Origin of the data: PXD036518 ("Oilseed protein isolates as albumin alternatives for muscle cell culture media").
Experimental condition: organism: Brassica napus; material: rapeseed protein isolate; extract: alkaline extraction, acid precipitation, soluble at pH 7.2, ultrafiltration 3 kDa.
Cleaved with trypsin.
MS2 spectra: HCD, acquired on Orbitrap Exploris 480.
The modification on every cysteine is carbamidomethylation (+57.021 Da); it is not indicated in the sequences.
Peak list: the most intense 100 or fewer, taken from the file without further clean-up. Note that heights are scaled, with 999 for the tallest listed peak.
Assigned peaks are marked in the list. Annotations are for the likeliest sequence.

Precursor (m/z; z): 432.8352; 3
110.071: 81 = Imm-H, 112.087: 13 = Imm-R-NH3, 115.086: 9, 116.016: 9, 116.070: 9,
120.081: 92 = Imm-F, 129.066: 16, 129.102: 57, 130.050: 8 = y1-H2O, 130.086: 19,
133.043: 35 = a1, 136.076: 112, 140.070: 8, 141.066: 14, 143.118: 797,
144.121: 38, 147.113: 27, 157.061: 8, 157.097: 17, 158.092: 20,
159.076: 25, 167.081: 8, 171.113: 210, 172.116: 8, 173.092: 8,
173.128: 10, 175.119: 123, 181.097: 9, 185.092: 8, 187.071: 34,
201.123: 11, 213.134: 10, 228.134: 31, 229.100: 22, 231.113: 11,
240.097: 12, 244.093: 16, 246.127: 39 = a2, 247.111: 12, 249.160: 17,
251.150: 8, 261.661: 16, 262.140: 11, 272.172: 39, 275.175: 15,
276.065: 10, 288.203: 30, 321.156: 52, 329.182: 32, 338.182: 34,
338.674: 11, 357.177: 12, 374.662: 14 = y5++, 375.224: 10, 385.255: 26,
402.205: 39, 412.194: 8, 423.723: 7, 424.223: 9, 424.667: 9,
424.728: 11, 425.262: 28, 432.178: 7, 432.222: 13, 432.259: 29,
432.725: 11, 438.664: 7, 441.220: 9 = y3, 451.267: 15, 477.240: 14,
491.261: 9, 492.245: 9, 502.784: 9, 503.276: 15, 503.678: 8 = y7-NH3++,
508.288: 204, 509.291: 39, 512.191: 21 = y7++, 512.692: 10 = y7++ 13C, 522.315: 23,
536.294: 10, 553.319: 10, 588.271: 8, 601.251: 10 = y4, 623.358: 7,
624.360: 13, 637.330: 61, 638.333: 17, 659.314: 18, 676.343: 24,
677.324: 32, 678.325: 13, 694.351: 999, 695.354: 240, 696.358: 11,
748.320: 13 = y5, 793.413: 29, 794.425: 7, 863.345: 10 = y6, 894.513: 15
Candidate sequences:
1. CLCDFCRHE - 0.70
2. something else - 0.30
Observed mass: 1295.484 Da